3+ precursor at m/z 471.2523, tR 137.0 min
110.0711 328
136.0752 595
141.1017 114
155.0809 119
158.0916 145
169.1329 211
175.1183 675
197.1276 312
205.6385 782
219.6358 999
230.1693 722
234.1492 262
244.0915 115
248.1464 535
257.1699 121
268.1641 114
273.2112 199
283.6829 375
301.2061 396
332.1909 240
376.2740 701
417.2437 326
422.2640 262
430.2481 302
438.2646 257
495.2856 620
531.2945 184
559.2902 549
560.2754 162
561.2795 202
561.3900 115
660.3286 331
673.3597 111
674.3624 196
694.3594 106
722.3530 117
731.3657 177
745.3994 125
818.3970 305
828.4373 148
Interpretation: [TMT6plex]-AHGVSAGADLER, 0.99
Precursor error: -4.8 ppm; Bond coverage: 8 of 11; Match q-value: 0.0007; Protein: Uncharacterized protein (CHLRE_06g305400v5, A0A2K3DRA4); Protein positions: 662-673
Peaks accounted for:
110.0711 328 imm(H)
136.0752 595 ?
141.1017 114 ?
155.0809 119 ?
158.0916 145 y1-NH3
169.1329 211 ?
175.1183 675 y1
197.1276 312 ?
205.6385 782 ?
219.6358 999 b2^2
230.1693 722 intact tag
234.1492 262 ?
244.0915 115 int(GAD)
248.1464 535 b3^2
257.1699 121 ?
268.1641 114 ?
273.2112 199 a1
283.6829 375 ?
301.2061 396 b1
332.1909 240 b5-H2O^2
376.2740 701 ?
417.2437 326 y3
422.2640 262 ?
430.2481 302 ?
438.2646 257 b2
495.2856 620 b3
531.2945 184 ?
559.2902 549 ?
560.2754 162 ?
561.2795 202 ?
561.3900 115 ?
660.3286 331 y6
673.3597 111 ?
674.3624 196 ?
694.3594 106 ?
722.3530 117 ?
731.3657 177 y7
745.3994 125 ?
818.3970 305 y8
828.4373 148 ?

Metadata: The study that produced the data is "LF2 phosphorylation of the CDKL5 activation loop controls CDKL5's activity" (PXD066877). The sample was obtained from Chlamydomonas reinhardtii. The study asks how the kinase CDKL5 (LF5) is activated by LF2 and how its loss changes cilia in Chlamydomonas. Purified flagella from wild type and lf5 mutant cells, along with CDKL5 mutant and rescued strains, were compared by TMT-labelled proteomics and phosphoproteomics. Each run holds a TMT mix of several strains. The sample: method: TMT 6-plex, Q Exactive Plus. Digestion of the proteins employed trypsin. Acquired with HCD fragmentation.